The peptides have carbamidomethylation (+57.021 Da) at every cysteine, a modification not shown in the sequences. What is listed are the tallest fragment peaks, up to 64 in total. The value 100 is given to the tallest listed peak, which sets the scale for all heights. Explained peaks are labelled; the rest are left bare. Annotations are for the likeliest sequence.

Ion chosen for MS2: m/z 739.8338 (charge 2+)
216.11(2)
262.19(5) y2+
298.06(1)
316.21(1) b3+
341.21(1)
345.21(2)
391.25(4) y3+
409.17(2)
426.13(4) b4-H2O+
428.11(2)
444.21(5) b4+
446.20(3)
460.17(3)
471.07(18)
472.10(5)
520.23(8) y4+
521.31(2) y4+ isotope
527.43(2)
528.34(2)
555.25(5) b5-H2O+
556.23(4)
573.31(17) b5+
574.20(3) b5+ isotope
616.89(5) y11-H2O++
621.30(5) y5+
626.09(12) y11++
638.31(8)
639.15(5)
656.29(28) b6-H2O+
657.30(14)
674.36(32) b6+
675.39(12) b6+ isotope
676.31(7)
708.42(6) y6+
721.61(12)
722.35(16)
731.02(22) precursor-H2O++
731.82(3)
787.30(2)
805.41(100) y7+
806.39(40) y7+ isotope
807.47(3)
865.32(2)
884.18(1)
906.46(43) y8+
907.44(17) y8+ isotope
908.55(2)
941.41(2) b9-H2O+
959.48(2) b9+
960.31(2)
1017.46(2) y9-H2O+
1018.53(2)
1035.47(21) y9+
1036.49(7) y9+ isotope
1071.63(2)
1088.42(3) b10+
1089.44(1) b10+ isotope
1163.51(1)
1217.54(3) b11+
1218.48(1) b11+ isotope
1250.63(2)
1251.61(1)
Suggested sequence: LDSQETPSTEESR (99%)
Elemental formula: C58H95N17O28
Intensity explained: 76%
Source protein: SWI/SNF complex subunit SWI3 (SWI3, P32591)
Protein positions: 86-98
Organism: Saccharomyces cerevisiae
Order taken from the database: L1-D2, S12-R13

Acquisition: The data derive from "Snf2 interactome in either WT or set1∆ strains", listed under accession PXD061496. Material from Saccharomyces cerevisiae was analysed. Conditions of this sample: material: Snf2-GFP affinity purification; extract: GFP nanobody pull-down, in-gel trypsin digest. Enzyme used for proteolysis: trypsin. Instrument for these spectra: Orbitrap Fusion. Fragments were measured at unit resolution, so match them within 0.5 m/z.